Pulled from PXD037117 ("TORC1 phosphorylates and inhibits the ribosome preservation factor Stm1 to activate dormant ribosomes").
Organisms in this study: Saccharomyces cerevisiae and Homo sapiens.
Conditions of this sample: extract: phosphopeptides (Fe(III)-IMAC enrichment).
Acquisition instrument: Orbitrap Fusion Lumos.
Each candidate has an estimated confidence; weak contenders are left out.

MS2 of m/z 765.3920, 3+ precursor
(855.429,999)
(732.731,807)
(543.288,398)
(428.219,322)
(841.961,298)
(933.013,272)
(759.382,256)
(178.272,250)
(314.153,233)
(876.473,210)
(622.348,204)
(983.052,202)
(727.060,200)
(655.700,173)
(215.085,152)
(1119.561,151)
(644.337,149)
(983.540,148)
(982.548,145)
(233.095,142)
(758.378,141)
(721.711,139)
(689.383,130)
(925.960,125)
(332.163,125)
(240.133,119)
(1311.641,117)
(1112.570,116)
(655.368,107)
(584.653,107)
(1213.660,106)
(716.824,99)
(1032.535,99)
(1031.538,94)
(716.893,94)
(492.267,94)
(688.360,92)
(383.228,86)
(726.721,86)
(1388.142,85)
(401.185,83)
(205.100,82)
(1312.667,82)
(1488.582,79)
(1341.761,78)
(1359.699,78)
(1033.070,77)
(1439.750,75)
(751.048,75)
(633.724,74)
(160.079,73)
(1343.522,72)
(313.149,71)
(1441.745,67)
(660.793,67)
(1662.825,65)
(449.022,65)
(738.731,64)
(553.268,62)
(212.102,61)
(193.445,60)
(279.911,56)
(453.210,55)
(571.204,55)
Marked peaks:
a2: 205.100
internal PN: 212.102
b2-H2O: 215.085
b2: 233.095
internal PNT: 313.149
b3-H2O: 314.153
b3: 332.163
y8²⁺: 428.219
y9²⁺: 492.267
y5: 543.288
y6: 644.337
y19³⁺: 721.711
precursor-H3PO4³⁺: 732.731
y7: 758.378
precursor-H2O³⁺: 759.382
y15²⁺: 841.961
y8: 855.429
y17-H3PO4²⁺: 933.013
y18-H3PO4²⁺: 982.548
y18-H3PO4²⁺ isotope: 983.052
y18-H3PO4²⁺ 2nd isotope: 983.540
y18²⁺: 1031.538
y19-H3PO4²⁺: 1033.070
y10: 1112.570
b11-H3PO4: 1213.660
b11: 1311.641
b12-H3PO4: 1341.761
Candidate: MTVIS[Phospho]PVKFVEKPNTPPSSR
Match confidence: near certain
Chemical formula: C99H165N26O32PS
Theoretical neutral mass: 2293.1542 Da
Precursor error: +0.0 ppm
Bonds covered: 10 of 19
Measured neutral mass: 2293.154 Da